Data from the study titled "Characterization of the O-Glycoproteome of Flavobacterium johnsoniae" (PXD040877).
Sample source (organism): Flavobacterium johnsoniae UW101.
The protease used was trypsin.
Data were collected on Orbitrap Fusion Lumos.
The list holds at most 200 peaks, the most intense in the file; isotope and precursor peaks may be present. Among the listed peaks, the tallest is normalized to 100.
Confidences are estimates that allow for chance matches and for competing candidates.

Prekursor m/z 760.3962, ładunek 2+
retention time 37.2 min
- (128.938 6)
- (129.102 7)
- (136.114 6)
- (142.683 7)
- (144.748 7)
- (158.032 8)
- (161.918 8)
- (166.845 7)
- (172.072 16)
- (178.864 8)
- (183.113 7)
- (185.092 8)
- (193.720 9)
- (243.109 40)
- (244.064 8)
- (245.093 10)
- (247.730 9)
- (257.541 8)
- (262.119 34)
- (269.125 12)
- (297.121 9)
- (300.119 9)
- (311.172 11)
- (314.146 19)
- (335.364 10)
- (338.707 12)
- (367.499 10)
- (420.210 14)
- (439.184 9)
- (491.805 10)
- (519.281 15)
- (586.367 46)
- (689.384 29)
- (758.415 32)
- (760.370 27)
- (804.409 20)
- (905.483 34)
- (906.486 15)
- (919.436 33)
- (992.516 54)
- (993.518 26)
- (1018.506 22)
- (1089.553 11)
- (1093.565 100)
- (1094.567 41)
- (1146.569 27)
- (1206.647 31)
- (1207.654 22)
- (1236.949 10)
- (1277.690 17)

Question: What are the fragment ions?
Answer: y6+ at 586.367 | y8+ +GD at 758.415 | y9+ +F at 905.483 | y10+ +S at 992.516 | y11+ +T at 1093.565 | y12+ +L at 1206.647 | y13+ +A at 1277.690 | b2+ +GN at 172.072 | b3+ +A at 243.109 | b4+ +A at 314.146 | b4-NH3+ at 297.121 | y9+ M+1 at 906.486 | y10+ M+1 at 993.518 | y11+ M+1 at 1094.567 | y12+ M+1 at 1207.654

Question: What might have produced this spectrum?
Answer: {"GNAALTSFGDAGIGIR": 0.99}

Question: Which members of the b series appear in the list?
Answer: b2, b3 and b4.

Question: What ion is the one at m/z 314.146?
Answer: m/z 314.146 corresponds to b4+, i.e. the first 4 residues (GNAA), charge 1+.

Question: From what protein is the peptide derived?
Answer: Conserved repeat domain protein (Fjoh_1645, A5FJE8), residues 141 to 156.

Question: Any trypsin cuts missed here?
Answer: None present.